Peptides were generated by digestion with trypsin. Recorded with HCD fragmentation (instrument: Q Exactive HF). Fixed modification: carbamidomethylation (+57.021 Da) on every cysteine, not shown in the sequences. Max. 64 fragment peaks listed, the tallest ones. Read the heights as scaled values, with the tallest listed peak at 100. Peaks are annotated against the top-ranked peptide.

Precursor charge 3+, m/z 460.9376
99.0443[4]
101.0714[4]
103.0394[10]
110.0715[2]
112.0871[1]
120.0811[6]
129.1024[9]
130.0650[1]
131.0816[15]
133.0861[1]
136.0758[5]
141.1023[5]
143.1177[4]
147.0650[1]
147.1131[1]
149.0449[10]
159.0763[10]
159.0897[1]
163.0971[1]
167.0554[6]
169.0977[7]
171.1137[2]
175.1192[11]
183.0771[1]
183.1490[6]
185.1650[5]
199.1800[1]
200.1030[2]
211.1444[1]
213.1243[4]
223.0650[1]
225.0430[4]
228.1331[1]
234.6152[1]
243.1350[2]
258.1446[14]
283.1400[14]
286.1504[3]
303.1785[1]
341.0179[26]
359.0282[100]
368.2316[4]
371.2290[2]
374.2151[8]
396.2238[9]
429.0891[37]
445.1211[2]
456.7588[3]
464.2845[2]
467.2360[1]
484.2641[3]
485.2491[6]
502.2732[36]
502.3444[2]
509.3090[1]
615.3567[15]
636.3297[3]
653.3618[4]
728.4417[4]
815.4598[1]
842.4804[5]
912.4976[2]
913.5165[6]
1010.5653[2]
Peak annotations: 101.0714 (immonium Q), 112.0871 (immonium R-NH3), 131.0816 (a2), 159.0763 (b2), 175.1192 (y1), 258.1446 (b3), 283.1400 (int. PAN), 286.1504 (y2-NH3), 303.1785 (y2), 371.2290 (b4), 374.2151 (y3), 396.2238 (int. LPAN), 484.2641 (y4-H2O), 485.2491 (y4-NH3), 502.2732 (y4), 509.3090 (int. PANLI), 615.3567 (y5), 636.3297 (b7-NH3), 653.3618 (b7), 728.4417 (y6), 842.4804 (y7), 913.5165 (y8), 1010.5653 (y9)
Sequences that fit:
1) SAVLPANLIQAQR (confidence 0.99)
Monoisotopic mass: 1379.7885 Da; Precursor mass error: +1.8 ppm; Intensity explained: 38%; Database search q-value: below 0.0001; Precursor neutral mass: 1379.791 Da; Residues the ladder does not order: S1-A2